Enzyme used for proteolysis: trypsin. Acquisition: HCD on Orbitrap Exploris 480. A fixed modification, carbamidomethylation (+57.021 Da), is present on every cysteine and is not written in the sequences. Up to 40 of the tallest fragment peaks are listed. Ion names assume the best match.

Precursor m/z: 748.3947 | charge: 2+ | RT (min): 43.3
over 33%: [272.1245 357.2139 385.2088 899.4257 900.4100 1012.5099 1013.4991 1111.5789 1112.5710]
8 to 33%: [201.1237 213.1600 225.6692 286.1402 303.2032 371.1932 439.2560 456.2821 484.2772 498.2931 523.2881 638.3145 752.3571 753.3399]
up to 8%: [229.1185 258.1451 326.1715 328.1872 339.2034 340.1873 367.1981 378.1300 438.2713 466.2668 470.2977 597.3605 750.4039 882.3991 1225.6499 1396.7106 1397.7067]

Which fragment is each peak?
303.2032 -> y3 +GVK, 466.2668 -> y4 +Y, 523.2881 -> y5 +G, 638.3145 -> y6 +D, 752.3571 -> y7 +N, 899.4257 -> y8 +F, 1012.5099 -> y9 +I, 1111.5789 -> y10 +V, 1396.7106 -> y13 +GDI, 272.1245 -> b3 +VGD, 385.2088 -> b4 +I, 484.2772 -> b5 +V, 597.3605 -> b6 +I, 882.3991 -> y8-NH3, 367.1981 -> b4-H2O, 1013.4991 -> b10-NH3, 357.2139 -> a4, 456.2821 -> a5, 201.1237 -> int. DI-CO, 213.1600 -> int. IV, 229.1185 -> int. DI, 286.1402 -> int. GDI, 328.1872 -> int. DIV, 1397.7067 -> y13 13C

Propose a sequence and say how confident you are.
VGDIVIFNDGYGVK (prob. 99%)

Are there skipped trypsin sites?
Count: 0.

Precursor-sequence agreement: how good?
Using the theoretical m/z of 748.3932, one obtains an error of +2.0 ppm.

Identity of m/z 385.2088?
The peak at m/z 385.2088 belongs to b4, i.e. the first 4 residues (VGDI), charge 1+.

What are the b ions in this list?
b3, b4, b5 and b6.